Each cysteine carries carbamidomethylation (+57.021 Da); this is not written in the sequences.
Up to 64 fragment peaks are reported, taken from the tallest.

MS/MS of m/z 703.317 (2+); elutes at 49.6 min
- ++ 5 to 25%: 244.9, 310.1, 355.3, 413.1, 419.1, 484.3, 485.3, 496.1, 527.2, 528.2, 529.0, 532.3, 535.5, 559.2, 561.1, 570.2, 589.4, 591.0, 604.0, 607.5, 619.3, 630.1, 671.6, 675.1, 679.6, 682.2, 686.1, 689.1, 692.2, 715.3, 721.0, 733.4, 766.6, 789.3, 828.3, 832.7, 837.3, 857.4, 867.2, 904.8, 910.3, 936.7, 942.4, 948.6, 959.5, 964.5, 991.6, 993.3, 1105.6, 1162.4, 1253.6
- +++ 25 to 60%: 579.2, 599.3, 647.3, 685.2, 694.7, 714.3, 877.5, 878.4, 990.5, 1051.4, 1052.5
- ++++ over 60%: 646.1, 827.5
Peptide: DEGNYLDDALM[Oxidation]K[Label:13C(6)]
Assignment confidence: high, 99%
Mods: oxidation on M11 and a heavy SILAC label on K12; Chemical formula: C52[13C]6H90N14O24S; Monoisotopic mass: 1404.6174 Da; Bonds covered: 8 of 11; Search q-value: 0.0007; Protein: Annexin A4 (Anxa4, P97429); Position in protein: 161-172; Measured neutral mass: 1404.619 Da; Order taken from the database: G3-N4, L10-K12
Labelled peaks: y_4 (484.3), y_5 (599.3), y_6 (714.3), y_7 (827.5), y_8 (990.5), y_11²⁺ (646.1), b_2 (244.9), b_5 (579.2), b_6 (692.2), b_9 (993.3), b_7-H2O (789.3), prec-H2O²⁺ (694.7), y_6+i (715.3), y_7+i (828.3), y_8+i (991.6)

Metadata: The sample derives from Mus musculus. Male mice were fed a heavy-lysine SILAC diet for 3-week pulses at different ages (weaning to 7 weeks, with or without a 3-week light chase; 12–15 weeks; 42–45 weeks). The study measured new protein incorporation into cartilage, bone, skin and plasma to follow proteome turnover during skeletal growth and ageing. Experimental condition: treatment: pulsed SILAC heavy lysine diet. Proteolysis: trypsin. Ion dissociation was performed by CID. The fragment scans are low resolution (about ±0.5 m/z).